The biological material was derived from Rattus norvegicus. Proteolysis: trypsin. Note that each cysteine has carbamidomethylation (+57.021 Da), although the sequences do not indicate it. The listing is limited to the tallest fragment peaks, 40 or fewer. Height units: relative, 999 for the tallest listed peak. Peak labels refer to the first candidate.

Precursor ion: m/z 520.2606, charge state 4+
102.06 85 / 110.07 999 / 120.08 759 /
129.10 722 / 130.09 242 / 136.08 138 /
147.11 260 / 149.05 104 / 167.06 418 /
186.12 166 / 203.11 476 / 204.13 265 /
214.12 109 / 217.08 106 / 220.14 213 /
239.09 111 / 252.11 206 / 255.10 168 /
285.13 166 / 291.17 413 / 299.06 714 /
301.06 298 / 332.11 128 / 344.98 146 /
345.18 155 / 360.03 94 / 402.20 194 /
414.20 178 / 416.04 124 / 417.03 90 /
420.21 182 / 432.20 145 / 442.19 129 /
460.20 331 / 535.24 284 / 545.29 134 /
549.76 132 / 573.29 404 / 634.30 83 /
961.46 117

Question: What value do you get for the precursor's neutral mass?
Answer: That works out to 2077.013 Da: (m/z − 1.00728) × 4.

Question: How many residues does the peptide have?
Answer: Residue count: 18.

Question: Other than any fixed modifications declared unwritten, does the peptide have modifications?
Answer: Negative.

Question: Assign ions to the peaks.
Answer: y1 147.11, y2 204.13, y3 291.17, y4 420.21, y5 535.24, y6 634.30, y9 961.46, y10^2 549.76, b3 345.18, b4 460.20, b5 573.29, y1-18 129.10, y1-17 130.09, y2-18 186.12, y4-18 402.20, b4-18 442.19, a5 545.29, internal NV 214.12, internal TD 217.08, internal HN 252.11, internal FH 285.13, internal TDD 332.11, internal FFH 432.20, imm E 102.06, imm H 110.07, imm F 120.08

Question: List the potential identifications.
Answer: KTDDIIFFHNVNVDESGK
P(correct): 0.99

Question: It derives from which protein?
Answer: Odorant binding protein I f (Obp1f, Q9QYU9), residues 109 to 126.

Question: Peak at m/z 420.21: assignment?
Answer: Peak m/z 420.21 -> y4: the last 4 residues (ESGK), charge 1+.

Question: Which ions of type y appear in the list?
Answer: y1, y2, y3, y4, y5, y6, y9 and y10.

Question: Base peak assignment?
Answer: m/z: 110.07 | Ion: imm H | Description: the immonium ion of histidine